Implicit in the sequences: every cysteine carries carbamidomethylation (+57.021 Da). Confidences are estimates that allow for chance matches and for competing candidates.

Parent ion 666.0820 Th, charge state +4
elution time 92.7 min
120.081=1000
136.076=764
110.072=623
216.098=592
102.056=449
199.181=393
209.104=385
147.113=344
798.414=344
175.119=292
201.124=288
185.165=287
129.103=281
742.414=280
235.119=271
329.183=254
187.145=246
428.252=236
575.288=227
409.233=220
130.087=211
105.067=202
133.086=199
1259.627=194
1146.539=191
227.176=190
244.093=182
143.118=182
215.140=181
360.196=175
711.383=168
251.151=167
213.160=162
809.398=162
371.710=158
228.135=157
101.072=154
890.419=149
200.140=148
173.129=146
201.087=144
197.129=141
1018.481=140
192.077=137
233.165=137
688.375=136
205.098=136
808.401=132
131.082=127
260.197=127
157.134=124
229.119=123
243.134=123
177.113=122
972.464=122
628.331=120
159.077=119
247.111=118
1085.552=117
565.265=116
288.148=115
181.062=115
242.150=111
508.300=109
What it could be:
1) SQIVM[Oxidation]LEASAENILQQDFCHAIK | confident
Explained intensity: 41%
Bond coverage: 13 of 22
Source protein: Polyribonucleotide nucleotidyltransferase 1, mitochondrial (PNPT1, Q8TCS8)
Organism: Homo sapiens
Stretches of unproven order: S1-Q2, E7-A10, E11-I13, D17-F18, C19-A21
Fragment annotation: 101.072 [Imm-Q], 102.056 [Imm-E], 110.072 [Imm-H], 120.081 [Imm-F], 129.103 [y1-H2O], 130.087 [y1-NH3], 147.113 [y1], 216.098 [b2], 260.197 [y2], 329.183 [b3], 360.196 [int. IVM[Oxidation]], 428.252 [b4], 565.265 [y9-NH3^2], 575.288 [b5], 628.331 [y5], 688.375 [b6], 808.401 [y13^2], 890.419 [y7], 1018.481 [y8], 1146.539 [y9], 1259.627 [y10]

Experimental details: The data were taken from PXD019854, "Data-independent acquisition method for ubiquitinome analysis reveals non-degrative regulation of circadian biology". Sample: Homo sapiens. Conditions of this sample: strain: U2OS; material: cells; treatment: MG132 (proteasome inhibitor); dose: 10 µM; time: 4 h; medium: DMEM with 10% fetal bovine serum; extract: diGly (K-ε-GG) antibody enrichment; fraction: pool P1. Digested with trypsin. Fragmentation by HCD; spectra measured on Q Exactive.